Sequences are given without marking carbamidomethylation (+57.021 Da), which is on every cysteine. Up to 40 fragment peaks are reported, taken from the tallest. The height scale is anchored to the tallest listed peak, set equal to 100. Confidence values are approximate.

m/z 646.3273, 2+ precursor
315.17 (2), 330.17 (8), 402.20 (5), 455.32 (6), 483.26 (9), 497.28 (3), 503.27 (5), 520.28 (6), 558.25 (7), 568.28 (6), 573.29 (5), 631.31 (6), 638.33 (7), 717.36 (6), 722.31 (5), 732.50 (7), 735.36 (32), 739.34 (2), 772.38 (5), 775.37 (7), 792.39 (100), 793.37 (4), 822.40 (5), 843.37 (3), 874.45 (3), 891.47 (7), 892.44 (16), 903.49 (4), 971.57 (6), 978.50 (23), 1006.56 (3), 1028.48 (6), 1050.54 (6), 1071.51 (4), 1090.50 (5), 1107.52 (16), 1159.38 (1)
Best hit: AIESVGSQSGQTK
Certainty: near certain
Modified residues: none
Formula: C52H90N16O22
Mass error: -1.2 ppm
Matched intensity: 61%
Bond coverage: 6 of 12
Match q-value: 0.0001
Annotated peaks: 792.39 y8 | 735.36 y7 | 978.50 y10 | 1107.52 y11 | 775.37 y8-NH3 | 891.47 y9 | 520.28 y5 | 631.31 y6-NH3 | 717.36 y7-H2O | 772.38 b8 | 1090.50 y11-NH3

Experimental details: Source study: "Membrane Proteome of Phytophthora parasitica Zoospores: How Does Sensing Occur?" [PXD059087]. Sampled organism(s): Phytophthora nicotianae. Conditions of this sample: material: zoospore flagella membrane fraction; time: zoospore stage; medium: V8 liquid medium, then 2% water agar for 7 days, zoospores released in water; extract: membrane-enriched (Mem-PER), SDS-PAGE gel band in-gel tryptic digest. Digestion enzyme: trypsin. The instrument in this experiment was timsTOF Pro.